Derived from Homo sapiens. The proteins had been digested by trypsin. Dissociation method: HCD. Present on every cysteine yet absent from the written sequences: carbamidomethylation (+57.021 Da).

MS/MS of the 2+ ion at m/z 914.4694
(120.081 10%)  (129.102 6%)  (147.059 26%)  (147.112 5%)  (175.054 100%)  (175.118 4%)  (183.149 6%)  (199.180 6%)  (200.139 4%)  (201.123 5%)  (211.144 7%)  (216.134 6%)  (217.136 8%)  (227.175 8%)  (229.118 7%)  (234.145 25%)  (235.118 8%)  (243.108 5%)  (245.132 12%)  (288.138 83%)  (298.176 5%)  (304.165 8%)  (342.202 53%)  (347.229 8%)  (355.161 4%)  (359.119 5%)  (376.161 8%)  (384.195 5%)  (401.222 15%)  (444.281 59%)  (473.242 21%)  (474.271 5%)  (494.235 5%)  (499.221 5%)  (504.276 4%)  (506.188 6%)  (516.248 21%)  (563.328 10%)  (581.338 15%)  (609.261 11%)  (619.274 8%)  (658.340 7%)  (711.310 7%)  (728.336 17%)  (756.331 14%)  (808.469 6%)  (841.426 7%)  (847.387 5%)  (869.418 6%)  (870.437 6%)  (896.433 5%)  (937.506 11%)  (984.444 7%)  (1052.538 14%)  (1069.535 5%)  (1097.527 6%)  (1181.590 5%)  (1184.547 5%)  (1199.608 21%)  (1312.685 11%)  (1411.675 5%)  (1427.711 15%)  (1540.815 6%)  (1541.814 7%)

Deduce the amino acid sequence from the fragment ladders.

Precursor neutral mass is 1826.924 Da (m/z 914.4694, charge state 2+).

y ladder as read from the C-terminus, with water plus a proton (19.018) as the base:
y1 147.112: +128.094 = K
y2 234.145: +87.033 = S
y3 347.229: +113.084 = L/I
y4 444.281: +97.052 = P
y5 581.338: +137.057 = H
y7 808.469: +227.131 = possibly A + R, or L/I + N, or Q + V
y8 937.506: +129.037 = E
y9 1052.538: +115.032 = D
y10 1199.608: +147.070 = F
y11 1312.685: +113.077 = L/I
y12 1427.711: +115.026 = D
Step from the last y ion to MH+: 400.22 = an unread stretch

For the b series, read from the N-terminus and start from a proton (1.007):
b ion 175.054: +174.047 = tentatively S + S
b ion 288.138: +113.084 = L/I
b ion 401.222: +113.084 = L/I
b ion 516.248: +115.026 = D

Reading, N- to C-terminus: (174.047 Da)LLDLFDE(227.131 Da)HPLSK (unresolved stretches are given as masses). L is written for L/I.

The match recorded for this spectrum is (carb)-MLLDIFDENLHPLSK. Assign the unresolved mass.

The gap of 174.047 is (carb)-M, calculated 174.046.
The gap of 227.131 is NL, calculated 227.127.
The peptide's calculated mass is 1826.924 Da.

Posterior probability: 99%
Peak assignments:
  120.081 immonium F
  129.102 y1-H2O
  147.059 a1
  147.112 y1
  175.054 b1
  183.149 internal PL-CO
  199.180 internal LL-CO
  201.123 internal LS
  211.144 internal PL
  216.134 y2-H2O
  227.175 internal LL
  229.118 internal LD
  234.145 y2
  235.118 internal HP
  288.138 b2
  298.176 internal PLS
  342.202 internal LLD
  347.229 y3
  359.119 internal DEN
  401.222 b3
  444.281 y4
  494.235 internal ENLH
  506.188 internal FDEN
  516.248 b4
  563.328 y5-H2O
  581.338 y5
  808.469 y7
  841.426 b14^2+
  937.506 y8
  1052.538 y9
  1181.590 y10-H2O
  1199.608 y10
  1312.685 y11
  1427.711 y12
  1540.815 y13
  1541.814 y13 isotope